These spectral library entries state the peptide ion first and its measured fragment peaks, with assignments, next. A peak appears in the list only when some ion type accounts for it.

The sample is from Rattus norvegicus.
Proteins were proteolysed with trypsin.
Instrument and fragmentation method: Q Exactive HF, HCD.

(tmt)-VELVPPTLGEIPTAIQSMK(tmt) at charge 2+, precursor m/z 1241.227
	230.17(5) <tag ion>
	301.25(2) <a1+>
	329.24(6) <b1+>
	376.28(4) <y1+>
	430.29(1) <a2+>
	458.28(13) <b2+>
	507.32(2) <y2+>
	543.37(5) <a3+>
	571.37(45) <b3+>
	594.35(4) <y3+>
	642.44(7) <a4+>
	670.44(100) <b4+>
	722.41(4) <y4+>
	767.49(3) <b5+>
	835.49(2) <y5+>
	965.59(1) <b7+>
	1078.68(2) <b8+>
	1104.63(20) <y8+>
	1217.71(3) <y9+>
	1264.74(1) <b10+>
	1377.82(3) <b11+>
	1403.78(4) <y11+>
	1516.84(2) <y12+>
	1617.90(1) <y13+>
	1714.97(3) <y14+>
	1794.00(2) <y15-H2O+>
	1812.03(42) <y15+>
P(correct): 99%